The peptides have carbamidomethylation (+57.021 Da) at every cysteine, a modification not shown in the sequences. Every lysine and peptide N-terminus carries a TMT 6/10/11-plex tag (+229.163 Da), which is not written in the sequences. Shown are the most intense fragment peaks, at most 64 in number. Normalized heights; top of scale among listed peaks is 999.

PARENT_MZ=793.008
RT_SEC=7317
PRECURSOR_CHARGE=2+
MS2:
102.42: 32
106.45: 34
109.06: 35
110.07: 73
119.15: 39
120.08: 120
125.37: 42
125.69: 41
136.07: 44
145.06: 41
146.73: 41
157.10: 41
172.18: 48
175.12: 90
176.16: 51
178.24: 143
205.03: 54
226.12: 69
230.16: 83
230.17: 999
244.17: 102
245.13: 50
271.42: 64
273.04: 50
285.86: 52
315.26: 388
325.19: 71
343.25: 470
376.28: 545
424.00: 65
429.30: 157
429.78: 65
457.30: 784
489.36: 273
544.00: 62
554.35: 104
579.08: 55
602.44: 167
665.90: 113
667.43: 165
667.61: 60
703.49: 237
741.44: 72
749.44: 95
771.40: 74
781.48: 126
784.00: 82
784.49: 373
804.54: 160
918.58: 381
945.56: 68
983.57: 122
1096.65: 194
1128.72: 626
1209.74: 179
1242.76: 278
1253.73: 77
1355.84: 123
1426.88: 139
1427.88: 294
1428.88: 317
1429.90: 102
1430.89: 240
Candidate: LNPINTTLLK
Confidence in the match: 99%
Next best: none in contention
PTMs: only the fixed ones
Chemical formula: C67[13C]8H131N15[15N]2O19
Calculated mass: 1584.0016 Da
Explained intensity: 67%
Cleavages seen: 9 of 9
Protein's organism: Felis catus
Observed mass: 1584.001 Da
Peak assignments:
- y1, 376.28
- y2, 489.36
- y3, 602.44
- y4, 703.49
- y5, 804.54
- y6, 918.58
- y8, 1128.72
- y9, 1242.76
- b1, 343.25
- b2, 457.30
- b3, 554.35
- b4, 667.43
- b5, 781.48
- b7, 983.57
- b8, 1096.65
- b9, 1209.74
- a1, 315.26
- a2, 429.30
- prec-H2O^2, 784.00
- prec-NH3^2, 784.49
- int. NPI, 325.19
- intact tag, 230.17

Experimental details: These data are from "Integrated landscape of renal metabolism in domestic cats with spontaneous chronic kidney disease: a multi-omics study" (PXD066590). The sample comes from Felis catus. The sample: material: kidney medulla. Protein cleavage by trypsin. Instrument = Orbitrap Fusion Lumos.